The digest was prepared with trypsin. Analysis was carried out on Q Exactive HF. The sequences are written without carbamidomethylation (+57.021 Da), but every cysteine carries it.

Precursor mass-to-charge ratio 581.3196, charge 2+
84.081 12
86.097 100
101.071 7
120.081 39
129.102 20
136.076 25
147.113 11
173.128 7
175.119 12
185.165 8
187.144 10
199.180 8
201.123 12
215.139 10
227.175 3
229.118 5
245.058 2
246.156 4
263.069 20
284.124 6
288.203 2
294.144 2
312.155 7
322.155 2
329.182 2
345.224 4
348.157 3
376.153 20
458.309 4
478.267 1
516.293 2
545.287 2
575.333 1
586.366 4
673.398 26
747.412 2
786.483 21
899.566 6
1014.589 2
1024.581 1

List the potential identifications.
M[+15.9949]DLLSQIVAR, 99%

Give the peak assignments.
86.097	imm L/I
101.071	imm Q
173.128	internal-LS-CO
175.119	y(1)+
199.180	internal-LL-CO
201.123	internal-LS
227.175	internal-LL
229.118	internal-DL
245.058	b(2)-H2O+
246.156	y(2)+
263.069	b(2)+
312.155	b(3)-CH4SO+
329.182	internal-LSQ
345.224	y(3)+
348.157	a(3)+
376.153	b(3)+
458.309	y(4)+
586.366	y(5)+
673.398	y(6)+
786.483	y(7)+
899.566	y(8)+
1014.589	y(9)+

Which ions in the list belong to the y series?
y1, y2, y3, y4, y5, y6, y7, y8 and y9.

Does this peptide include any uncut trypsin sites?
Zero missed sites.

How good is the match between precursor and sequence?
Referenced to the computed m/z of 581.3184, the error is +2.0 ppm.